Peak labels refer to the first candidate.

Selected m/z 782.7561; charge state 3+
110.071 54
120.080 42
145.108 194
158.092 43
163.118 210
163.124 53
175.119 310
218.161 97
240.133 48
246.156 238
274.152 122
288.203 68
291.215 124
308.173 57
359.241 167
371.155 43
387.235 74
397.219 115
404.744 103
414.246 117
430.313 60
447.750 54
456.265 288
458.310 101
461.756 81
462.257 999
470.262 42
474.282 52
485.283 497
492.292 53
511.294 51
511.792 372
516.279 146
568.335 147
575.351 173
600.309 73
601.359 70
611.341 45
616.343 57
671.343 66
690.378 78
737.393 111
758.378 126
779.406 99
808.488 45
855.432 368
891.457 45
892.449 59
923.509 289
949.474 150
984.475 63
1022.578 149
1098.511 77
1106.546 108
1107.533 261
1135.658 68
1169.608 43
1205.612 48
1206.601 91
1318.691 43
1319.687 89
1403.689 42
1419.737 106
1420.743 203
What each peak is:
y1 +R	175.12
y2 +A	246.16
y4 +PA	414.25
y5 +A	485.28
y6 +D	600.31
y7 +A	671.34
y8 +S	758.38
y9 +P	855.43
y10 +E	984.48
y11 +N	1098.51
b1 +(itraq4)-Y	308.17
b4 +IK(itraq4)D	808.49
b4++	404.74
b5 +D	923.51
b5++	462.26
b6 +V	1022.58
b6++	511.79
b7 +I	1135.66
b7++	568.34
y1-NH3	158.09
y4-NH3	397.22
internal APA	240.13
internal PSAD	371.16
internal ILNE	470.26
internal IK(itraq4)DD	616.34
intact tag	145.11
Candidate peptides:
  (itraq4)-YIK(itraq4)DDVILNEPSADAPAAR - 99%
Formula: C98[13C]6H168N26[15N]2O33; Mass error: -0.3 ppm; Bonds covered: 15 of 18; From protein: Integral membrane protein 2B (Itm2b, O89051); Location: 93-111; Observed mass: 2345.246 Da; Order not fixed by the main ion series: I2-D4, P16-A17

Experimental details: Biological source: Mus musculus. Sample details: material: sperm; itraq mix: Cmtm4 knockout and wild type. The proteins had been digested by trypsin. The peptides were measured on Q Exactive.